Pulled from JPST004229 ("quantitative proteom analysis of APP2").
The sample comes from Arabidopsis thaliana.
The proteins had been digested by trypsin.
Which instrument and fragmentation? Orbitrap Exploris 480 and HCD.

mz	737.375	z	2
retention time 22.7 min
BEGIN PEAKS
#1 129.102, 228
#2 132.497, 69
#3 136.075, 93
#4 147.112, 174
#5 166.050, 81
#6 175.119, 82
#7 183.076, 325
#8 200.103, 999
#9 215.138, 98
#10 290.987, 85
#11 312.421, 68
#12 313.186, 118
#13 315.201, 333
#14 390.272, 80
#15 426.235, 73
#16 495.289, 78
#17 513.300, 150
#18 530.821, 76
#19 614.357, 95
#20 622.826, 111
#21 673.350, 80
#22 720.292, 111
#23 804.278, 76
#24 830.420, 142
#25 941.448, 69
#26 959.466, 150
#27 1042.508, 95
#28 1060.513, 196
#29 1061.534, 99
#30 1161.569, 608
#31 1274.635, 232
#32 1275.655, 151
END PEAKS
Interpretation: AQITTETDTPTPAK (high, 99%)
Modified residues: none
Formula: C62H104N16O25
Calculated mass: 1472.7359 Da
Matched intensity: 75%
Observed mass: 1472.735 Da
Residues whose order the peaks leave open: A1-Q2, T7-D8, P10-T11, P12-A13
Marked peaks: 147.112 (y1), 315.201 (y3), 513.300 (y5), 614.357 (y6), 830.420 (y8), 959.466 (y9), 1060.513 (y10), 1161.569 (y11), 1274.635 (y12), 200.103 (b2), 313.186 (b3), 129.102 (y1-H2O), 495.289 (y5-H2O), 941.448 (y9-H2O), 1042.508 (y10-H2O), 183.076 (b2-NH3), 215.138 (IT internal)